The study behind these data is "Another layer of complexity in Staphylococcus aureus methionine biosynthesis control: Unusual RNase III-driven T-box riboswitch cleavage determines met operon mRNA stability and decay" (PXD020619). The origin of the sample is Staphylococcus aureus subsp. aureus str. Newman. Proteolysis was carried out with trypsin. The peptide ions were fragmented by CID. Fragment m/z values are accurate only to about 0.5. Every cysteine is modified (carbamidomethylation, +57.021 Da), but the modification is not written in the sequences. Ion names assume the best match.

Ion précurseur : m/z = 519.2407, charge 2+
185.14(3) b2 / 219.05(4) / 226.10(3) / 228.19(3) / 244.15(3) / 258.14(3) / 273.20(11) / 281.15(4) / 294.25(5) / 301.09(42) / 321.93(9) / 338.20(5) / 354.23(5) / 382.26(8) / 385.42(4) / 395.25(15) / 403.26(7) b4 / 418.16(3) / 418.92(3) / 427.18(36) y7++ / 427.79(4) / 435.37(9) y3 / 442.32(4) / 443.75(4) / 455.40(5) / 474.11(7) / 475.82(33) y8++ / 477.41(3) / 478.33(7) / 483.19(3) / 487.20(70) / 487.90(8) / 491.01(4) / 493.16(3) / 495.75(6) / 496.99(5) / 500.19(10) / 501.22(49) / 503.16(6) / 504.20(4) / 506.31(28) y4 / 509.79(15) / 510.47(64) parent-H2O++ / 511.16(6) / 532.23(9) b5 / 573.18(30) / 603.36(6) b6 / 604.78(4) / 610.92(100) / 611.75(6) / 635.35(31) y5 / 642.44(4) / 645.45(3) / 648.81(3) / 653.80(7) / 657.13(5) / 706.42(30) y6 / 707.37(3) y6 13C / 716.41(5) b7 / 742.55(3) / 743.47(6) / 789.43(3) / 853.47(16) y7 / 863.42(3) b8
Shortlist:
* SPM[+15.9949]AEAIM[+15.9949]R, 99%
PTMs: oxidation on M3 and oxidation on M8
Theoretical neutral mass: 1036.4682 Da
Cleavages seen: 8 of 8
Precursor neutral mass: 1036.467 Da
Residues the ladder does not order: none